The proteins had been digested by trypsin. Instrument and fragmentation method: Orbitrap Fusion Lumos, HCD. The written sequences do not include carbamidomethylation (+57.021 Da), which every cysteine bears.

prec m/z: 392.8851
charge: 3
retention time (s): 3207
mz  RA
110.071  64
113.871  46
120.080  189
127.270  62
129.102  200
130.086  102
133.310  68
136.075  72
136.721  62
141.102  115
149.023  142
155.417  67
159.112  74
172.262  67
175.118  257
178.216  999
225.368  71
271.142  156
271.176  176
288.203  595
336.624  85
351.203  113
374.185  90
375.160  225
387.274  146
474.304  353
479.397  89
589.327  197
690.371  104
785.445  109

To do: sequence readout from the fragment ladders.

Precursor m/z = 392.8851, charge = 3+, neutral mass = 1175.633 Da.

y fragments, read from the C-terminus, starting with one water and one proton (19.018):
y1 175.118: +156.100 = R
y2 288.203: +113.085 = L/I
y3 387.274: +99.071 = V
y4 474.304: +87.030 = S
y5 589.327: +115.023 = D
y6 690.371: +101.044 = T
Step from the last y ion to MH+: 486.27 = unidentified residues

Result: (486.27 Da)TDSVLR, incomplete where a mass is shown. L stands for leucine or isoleucine, which have the same mass.

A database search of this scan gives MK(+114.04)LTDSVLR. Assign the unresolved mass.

The gap of 486.27 is MK(+114.04)L, calculated 486.262.
The peptide's calculated mass is 1175.633 Da.

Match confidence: high, 99%
Peak assignments:
175.118 y1
271.176 y2-NH3
288.203 y2
374.185 b2
387.274 y3
474.304 y4
589.327 y5
690.371 y6
785.445 y7-H2O